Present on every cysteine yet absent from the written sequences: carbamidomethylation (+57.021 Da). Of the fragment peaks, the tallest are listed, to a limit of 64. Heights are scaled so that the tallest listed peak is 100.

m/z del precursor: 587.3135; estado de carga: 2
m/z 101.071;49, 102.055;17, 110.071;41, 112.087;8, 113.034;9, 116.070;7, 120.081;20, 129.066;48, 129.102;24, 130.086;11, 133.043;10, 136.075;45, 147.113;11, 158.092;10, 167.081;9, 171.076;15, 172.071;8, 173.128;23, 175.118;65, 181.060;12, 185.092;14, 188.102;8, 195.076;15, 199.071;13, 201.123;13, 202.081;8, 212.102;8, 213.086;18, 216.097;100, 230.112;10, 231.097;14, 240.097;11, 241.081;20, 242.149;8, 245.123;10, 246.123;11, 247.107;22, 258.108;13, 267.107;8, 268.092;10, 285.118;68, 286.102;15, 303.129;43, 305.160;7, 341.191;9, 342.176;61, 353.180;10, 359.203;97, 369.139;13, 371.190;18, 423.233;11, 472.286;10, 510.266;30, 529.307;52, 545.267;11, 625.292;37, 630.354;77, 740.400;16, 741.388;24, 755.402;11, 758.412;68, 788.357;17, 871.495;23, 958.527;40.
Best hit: TNSLQTGIPSR
Confidence: 0.99
Monoisotopic mass: 1172.6149 Da
Precursor mass error: -2.1 ppm
Cleavages seen: 8 of 10
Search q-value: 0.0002
Measured neutral mass: 1172.612 Da
Residues whose order the peaks leave open: T1-N2, P9-S10
Peak labels:
- 101.071: imm(Q)
- 112.087: imm(R-NH3)
- 158.092: y1-NH3
- 167.081: internal PS-H2O
- 173.128: internal SL-CO
- 175.118: y1
- 185.092: internal PS
- 188.102: a2
- 199.071: b2-NH3
- 201.123: internal SL
- 202.081: internal NS
- 212.102: internal QT-H2O
- 216.097: b2
- 230.112: internal QT
- 242.149: internal LQ
- 245.123: y2-NH3
- 285.118: b3-H2O
- 286.102: b3-NH3
- 303.129: b3
- 341.191: y3-H2O
- 342.176: y3-NH3
- 359.203: y3
- 472.286: y4
- 529.307: y5
- 630.354: y6
- 740.400: y7-H2O
- 741.388: y7-NH3
- 758.412: y7
- 871.495: y8
- 958.527: y9

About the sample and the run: Biological source: Rattus norvegicus. Conditions of this sample: method: nanoLC-MS/MS, data-dependent acquisition, label-free. Proteins were subjected to digestion with trypsin.